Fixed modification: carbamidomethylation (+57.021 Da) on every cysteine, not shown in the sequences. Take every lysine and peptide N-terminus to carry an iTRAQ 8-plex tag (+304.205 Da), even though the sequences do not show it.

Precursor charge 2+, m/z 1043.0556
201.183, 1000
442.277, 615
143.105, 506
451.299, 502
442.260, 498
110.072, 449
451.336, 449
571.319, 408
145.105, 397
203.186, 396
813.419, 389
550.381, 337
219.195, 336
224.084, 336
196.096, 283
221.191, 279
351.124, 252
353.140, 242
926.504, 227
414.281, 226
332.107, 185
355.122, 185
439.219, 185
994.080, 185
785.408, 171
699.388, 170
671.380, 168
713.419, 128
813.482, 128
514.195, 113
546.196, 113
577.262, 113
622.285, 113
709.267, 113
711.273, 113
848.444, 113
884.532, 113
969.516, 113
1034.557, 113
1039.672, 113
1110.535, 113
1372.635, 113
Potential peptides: {"HEQNIDCGGGYVK": "very high"}
Backbone bonds with an ion: 8 of 12; Protein match: Calreticulin (Calr, P18418); Species: Rattus norvegicus; Residues the ladder does not order: D6-C7, V12-K13
Matched peaks: [(442.28, "b1"), (110.07, "imm H"), (571.32, "b2"), (813.42, "b4"), (550.38, "y2"), (926.50, "b5"), (414.28, "a1"), (332.11, "int CGGG"), (699.39, "b3"), (671.38, "a3"), (884.53, "y6"), (1372.64, "b10")]

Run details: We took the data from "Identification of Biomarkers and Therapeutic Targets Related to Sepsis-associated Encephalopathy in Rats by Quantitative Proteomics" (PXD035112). The sample derives from Rattus norvegicus. Sample conditions: strain: Sprague-Dawley; material: whole brain tissue; time: 24 h after surgery; mixed groups: cecal ligation and puncture sepsis and sham surgery. Peptides were generated by digestion with trypsin. The instrument in this experiment was TripleTOF 5600.